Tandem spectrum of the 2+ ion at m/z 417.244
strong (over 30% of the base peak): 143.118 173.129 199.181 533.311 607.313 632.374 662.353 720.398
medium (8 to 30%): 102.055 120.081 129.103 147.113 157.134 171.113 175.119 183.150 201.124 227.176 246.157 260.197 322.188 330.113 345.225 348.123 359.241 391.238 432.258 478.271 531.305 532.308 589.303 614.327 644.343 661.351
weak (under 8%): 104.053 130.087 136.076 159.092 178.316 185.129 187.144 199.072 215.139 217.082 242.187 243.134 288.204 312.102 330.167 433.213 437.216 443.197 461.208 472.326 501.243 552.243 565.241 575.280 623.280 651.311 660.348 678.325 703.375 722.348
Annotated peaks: 102.055 [imm. E], 104.053 [imm. M], 129.103 [y1-H2O], 130.087 [y1-NH3], 147.113 [y1], 199.181 [a2], 227.176 [b2], 242.187 [y2-H2O], 260.197 [y2], 330.113 [int ESM-H2O], 330.167 [int IES], 348.123 [int ESM], 391.238 [y3], 461.208 [int IESM], 478.271 [y4], 589.303 [y5-H2O], 607.313 [y5], 703.375 [y6-NH3], 720.398 [y6]
First choice: LIESMLK
Est. probability: 99%
Theoretical neutral mass: 832.4728 Da
Intensity explained: 43%
Protein: L-lactate dehydrogenase B chain (LDHB, P07195)
Protein positions: 260-266
Taxon: Homo sapiens
Measured neutral mass: 832.473 Da
Termini: one end was not made by the enzyme

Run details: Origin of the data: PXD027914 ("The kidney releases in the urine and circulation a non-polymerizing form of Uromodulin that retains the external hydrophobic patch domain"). Source organism: Homo sapiens. The sample: method: Orbitrap Fusion Lumos, trypsin digest, EThcD. Enzyme: trypsin. Dissociation method: HCD.